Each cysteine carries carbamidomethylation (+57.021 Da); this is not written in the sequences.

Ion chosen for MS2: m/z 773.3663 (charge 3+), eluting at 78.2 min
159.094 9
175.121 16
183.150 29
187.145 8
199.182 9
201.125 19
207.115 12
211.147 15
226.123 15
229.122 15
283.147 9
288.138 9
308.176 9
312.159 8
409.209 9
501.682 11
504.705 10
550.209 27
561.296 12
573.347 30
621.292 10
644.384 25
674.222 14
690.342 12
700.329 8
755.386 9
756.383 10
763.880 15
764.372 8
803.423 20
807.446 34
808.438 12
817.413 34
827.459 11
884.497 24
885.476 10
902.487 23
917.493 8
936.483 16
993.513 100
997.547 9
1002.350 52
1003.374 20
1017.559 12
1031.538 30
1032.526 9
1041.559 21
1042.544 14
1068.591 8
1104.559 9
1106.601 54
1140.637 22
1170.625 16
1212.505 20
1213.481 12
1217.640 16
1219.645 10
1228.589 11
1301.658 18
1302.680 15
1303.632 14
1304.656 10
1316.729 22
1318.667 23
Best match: SDHSCSPCAPIIGEYAGEVLR, 99%
Modifications: only the fixed ones; Matched intensity: 37%; Backbone bonds with an ion: 10 of 20; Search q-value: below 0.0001; Measured neutral mass: 2317.077 Da; Order not fixed by the main ion series: S1-S6, P7-A9, G17-L20
Marked peaks: y1 = 175.121 | b9++ = 501.682 | b10++ = 550.209 | y5 = 573.347 | y6 = 644.384 | b6 = 674.222 | y7 = 807.446 | y8 = 936.483 | y9 = 993.513 | b9 = 1002.350 | y10 = 1106.601 | b11 = 1212.505 | y12 = 1316.729

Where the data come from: Species sampled: Homo sapiens. Proteins were cut into peptides with trypsin. Run on Q Exactive, fragmented with HCD.